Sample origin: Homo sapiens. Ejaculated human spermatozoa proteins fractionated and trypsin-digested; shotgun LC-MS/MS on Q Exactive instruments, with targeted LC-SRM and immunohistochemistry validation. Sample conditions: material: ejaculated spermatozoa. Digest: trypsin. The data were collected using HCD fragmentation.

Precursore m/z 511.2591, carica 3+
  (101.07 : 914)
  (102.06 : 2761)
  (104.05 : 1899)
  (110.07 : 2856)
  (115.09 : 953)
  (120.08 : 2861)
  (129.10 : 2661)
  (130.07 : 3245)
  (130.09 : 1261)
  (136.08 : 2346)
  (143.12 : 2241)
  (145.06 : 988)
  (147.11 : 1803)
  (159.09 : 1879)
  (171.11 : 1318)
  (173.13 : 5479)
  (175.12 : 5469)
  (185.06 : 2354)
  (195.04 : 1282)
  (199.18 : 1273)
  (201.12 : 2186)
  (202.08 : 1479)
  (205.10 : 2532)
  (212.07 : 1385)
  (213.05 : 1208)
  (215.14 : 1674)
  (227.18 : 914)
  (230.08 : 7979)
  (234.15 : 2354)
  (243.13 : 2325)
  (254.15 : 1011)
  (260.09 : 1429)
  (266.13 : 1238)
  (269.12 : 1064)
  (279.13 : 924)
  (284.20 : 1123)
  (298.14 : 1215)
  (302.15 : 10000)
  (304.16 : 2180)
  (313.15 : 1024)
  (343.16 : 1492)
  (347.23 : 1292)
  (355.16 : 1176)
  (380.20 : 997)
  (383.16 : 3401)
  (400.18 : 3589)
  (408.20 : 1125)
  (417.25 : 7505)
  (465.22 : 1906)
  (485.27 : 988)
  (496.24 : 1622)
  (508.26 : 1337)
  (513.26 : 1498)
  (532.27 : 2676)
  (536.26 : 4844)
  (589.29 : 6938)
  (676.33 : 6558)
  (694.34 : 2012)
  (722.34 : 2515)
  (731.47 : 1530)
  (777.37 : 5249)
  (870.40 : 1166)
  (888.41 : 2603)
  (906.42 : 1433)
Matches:
1. DNLGIIETSGDIER, very high
PTMs: none
Elemental formula: C63H106N18O26
Share of listed intensity explained: 52%
Bonds covered: 12 of 13
Order not fixed by the main ion series: D1-N2
Peaks accounted for: 102.06 [immonium E] | 143.12 [int LG-CO] | 145.06 [int SG] | 171.11 [int LG] | 175.12 [y1] | 199.18 [int II-CO] | 202.08 [a2] | 212.07 [b2-H2O] | 213.05 [b2-NH3] | 215.14 [int IE-CO] | 227.18 [int II] | 230.08 [b2] | 243.13 [int IE] | 260.09 [int SGD] | 284.20 [int LGI] | 304.16 [y2] | 343.16 [b3] | 383.16 [b4-NH3] | 400.18 [b4] | 417.25 [y3] | 485.27 [a5] | 496.24 [b5-NH3] | 513.26 [b5] | 532.27 [y4] | 589.29 [y5] | 676.33 [y6] | 777.37 [y7] | 888.41 [y8-H2O] | 906.42 [y8]